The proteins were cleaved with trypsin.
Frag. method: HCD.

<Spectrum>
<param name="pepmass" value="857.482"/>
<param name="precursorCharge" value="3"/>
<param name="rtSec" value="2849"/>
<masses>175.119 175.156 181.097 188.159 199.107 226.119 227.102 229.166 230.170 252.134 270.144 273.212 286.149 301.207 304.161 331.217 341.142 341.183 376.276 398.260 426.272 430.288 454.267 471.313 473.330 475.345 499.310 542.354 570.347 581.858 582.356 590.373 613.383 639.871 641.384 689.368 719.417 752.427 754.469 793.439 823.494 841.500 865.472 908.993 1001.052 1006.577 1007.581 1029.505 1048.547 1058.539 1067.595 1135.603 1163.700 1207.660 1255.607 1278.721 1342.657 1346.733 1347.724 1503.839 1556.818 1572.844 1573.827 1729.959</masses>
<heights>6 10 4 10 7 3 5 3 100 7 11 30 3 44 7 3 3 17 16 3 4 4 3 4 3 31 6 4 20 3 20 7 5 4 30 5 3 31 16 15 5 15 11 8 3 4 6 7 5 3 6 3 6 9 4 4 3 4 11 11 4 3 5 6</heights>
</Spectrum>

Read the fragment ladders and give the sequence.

Converting the precursor at m/z 857.482 (3+) to neutral mass gives 2569.424 Da.

For the y series, read from the C-terminus and start from water plus a proton (19.018):
y1 376.276: +357.258 = K(+229.16)
y2 475.345: +99.069 = V
y3 590.373: +115.028 = D
y4 719.417: +129.044 = E
y6 1163.700: +444.283 = a gap (could be K(+229.16) + S, in either order)
y7 1278.721: +115.021 = D
y9 1503.839: +225.118 = a gap (could be P + Q, in either order)
Gap between the last y ion and the whole peptide (MH+): 1066.59 = residues not identified by this step

In the b series, reading runs from the N-terminus and begins at a proton (1.007):
b1 301.207: +300.200 = A with the terminal +229.16
b2 398.260: +97.053 = P
b3 499.310: +101.050 = T
b4 570.347: +71.037 = A
b5 641.384: +71.037 = A
b6 754.469: +113.085 = L/I
b7 841.500: +87.031 = S
b9 1067.595: +226.095 = a gap (could be E + P, in either order)

Putting the steps together: [TMT6plex]-APTAALS<gap 226.095><gap 225.118>D<gap 444.283>EDVK[TMT6plex]. This is not a full sequence. Mass does not tell L from I, so L stands for either.

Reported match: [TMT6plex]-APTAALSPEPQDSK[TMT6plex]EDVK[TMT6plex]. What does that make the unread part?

The gap of 226.095 is PE, calculated 226.095.
The gap of 225.118 is PQ, calculated 225.111.
The gap of 444.283 is SK[TMT6plex], calculated 444.290.
The whole peptide comes to 2569.421 Da, against 2569.424 measured.

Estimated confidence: 99%
Marked peaks: 181.097 is internal PT-H2O, 199.107 is internal PT, 226.119 is internal PQ, 227.102 is internal PE, 230.170 is whole tag, 252.134 is internal PTA-H2O, 270.144 is internal PTA, 273.212 is a1+, 301.207 is b1+, 341.183 is internal PTAA, 376.276 is y1+, 398.260 is b2+, 454.267 is internal PTAAL, 471.313 is a3+, 475.345 is y2+, 499.310 is b3+, 542.354 is a4+, 570.347 is b4+, 582.356 is y6++, 590.373 is y3+, 639.871 is y7++, 641.384 is b5+, 689.368 is internal DSK[TMT6plex]E, 719.417 is y4+, 752.427 is y9++, 754.469 is b6+, 823.494 is b7-H2O+, 841.500 is b7+, 865.472 is y11++, 908.993 is y12++, 1001.052 is y14++, 1048.547 is b16++, 1067.595 is b9+, 1163.700 is y6+, 1278.721 is y7+, 1503.839 is y9+, 1729.959 is y11+